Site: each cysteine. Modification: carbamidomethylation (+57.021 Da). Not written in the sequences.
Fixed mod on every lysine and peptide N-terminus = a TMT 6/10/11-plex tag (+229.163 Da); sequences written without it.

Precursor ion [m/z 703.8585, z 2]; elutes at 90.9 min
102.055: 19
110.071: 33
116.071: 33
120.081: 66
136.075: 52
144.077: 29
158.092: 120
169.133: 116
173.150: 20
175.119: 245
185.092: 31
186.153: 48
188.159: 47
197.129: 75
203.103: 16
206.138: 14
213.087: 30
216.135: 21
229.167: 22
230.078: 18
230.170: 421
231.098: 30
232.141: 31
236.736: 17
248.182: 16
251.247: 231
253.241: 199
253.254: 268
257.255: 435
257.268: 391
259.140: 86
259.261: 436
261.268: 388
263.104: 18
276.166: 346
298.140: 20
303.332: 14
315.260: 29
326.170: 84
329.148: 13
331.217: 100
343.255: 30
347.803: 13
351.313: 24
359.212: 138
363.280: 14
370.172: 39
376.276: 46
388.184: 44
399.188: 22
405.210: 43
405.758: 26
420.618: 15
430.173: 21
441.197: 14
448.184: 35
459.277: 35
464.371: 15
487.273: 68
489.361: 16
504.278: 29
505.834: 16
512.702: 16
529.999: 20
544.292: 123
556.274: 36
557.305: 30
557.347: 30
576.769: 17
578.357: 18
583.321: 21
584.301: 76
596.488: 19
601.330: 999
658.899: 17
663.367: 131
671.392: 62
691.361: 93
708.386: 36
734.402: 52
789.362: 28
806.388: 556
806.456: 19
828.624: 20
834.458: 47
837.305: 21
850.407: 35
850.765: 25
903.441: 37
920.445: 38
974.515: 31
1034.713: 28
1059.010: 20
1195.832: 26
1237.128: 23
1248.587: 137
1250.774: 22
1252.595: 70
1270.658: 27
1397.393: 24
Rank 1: EQGFDPVETR 99%
Modified residues: only the fixed ones
Elemental formula: C58[13C]4H96N15[15N]O21
Error: -1.1 ppm
Explained intensity: 48%
Bond coverage: 9 of 9
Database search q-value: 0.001
Fragment ions: 601.33: y5+; 806.39: b5+; 230.17: whole tag; 276.17: y2+; 175.12: y1+; 359.21: b1+; 663.37: a4+; 544.29: b3+; 158.09: y1-NH3+; 331.22: a1+; 691.36: b4+; 259.14: y2-NH3+; 326.17: PVE internal; 584.30: y5-NH3+; 487.27: b2+; 120.08: imm(F); 388.18: y3-NH3+; 405.21: y3+; 920.45: y8+; 903.44: b6+; 448.18: QGFD internal; 459.28: a2+; 504.28: y4+; 789.36: b5-NH3+; 583.32: y5-H2O+; 102.06: imm(E); 441.20: DPVE internal

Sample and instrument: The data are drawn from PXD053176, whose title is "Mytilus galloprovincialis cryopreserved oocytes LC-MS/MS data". The material is from Mytilus galloprovincialis. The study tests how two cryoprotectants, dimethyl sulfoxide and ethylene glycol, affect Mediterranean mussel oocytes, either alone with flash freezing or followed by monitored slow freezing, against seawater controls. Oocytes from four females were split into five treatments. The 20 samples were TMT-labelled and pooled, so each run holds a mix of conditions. The sample: material: oocytes; multiplexed conditions: seawater control, DMSO 1.5 M, ethylene glycol 1.5 M, each cryoprotectant with flash freezing or monitored slow freezing; fraction: 1. Enzymatic digestion was performed using trypsin. The measurements were made on LTQ Orbitrap Elite.